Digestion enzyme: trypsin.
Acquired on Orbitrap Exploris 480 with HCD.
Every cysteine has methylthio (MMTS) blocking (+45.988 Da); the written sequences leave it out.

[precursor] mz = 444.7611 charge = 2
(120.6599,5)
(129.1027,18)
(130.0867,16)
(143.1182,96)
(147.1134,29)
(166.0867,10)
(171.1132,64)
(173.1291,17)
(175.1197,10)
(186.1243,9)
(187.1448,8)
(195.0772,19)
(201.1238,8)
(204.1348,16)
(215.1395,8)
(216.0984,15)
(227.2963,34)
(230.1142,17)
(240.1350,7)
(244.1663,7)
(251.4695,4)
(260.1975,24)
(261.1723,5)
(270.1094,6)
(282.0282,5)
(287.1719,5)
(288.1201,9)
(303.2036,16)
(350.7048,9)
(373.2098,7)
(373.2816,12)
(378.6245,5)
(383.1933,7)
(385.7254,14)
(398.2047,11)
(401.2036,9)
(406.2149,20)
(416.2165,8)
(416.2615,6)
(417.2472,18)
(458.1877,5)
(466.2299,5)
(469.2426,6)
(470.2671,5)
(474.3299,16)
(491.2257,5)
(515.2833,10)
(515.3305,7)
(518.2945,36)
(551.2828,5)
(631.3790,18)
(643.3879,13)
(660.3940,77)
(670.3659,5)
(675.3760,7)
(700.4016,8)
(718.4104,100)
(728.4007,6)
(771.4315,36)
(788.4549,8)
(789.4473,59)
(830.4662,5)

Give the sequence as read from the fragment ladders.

The precursor's neutral mass is 887.508 Da, given m/z 444.7611 and charge 2+.

Stepping through the y ions from the C-terminus, beginning from water plus a proton (19.018):
y1 147.1134: +128.0956 = K
y2 204.1348: +57.0214 = G
y3 303.2036: +99.0688 = V
y4 417.2472: +114.0436 = N
y5 518.2945: +101.0473 = T
y6 631.3790: +113.0845 = L/I
y7 718.4104: +87.0314 = S
y8 789.4473: +71.0369 = A
From the final y ion to the full peptide (MH+): 99.07 = V

Peptide matched to the spectrum: VASLTNVGK, computed mass 887.508 Da. The steps do not tell L from I, so the letters chosen there are not shown by the ladders.

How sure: 0.99
Explained peaks: 147.1134 [y1], 204.1348 [y2], 303.2036 [y3], 417.2472 [y4], 518.2945 [y5], 631.3790 [y6], 718.4104 [y7], 789.4473 [y8], 171.1132 [b2], 129.1027 [y1-H2O], 130.0867 [y1-NH3], 186.1243 [y2-H2O], 700.4016 [y7-H2O], 350.7048 [y7-H2O++], 771.4315 [y8-H2O], 240.1350 [b3-H2O], 143.1182 [a2], 173.1291 [internal SL-CO], 187.1448 [internal LT-CO], 201.1238 [internal SL], 215.1395 [internal LT], 216.0984 [internal TN], 373.2098 [internal ASLT], 416.2165 [internal SLTN]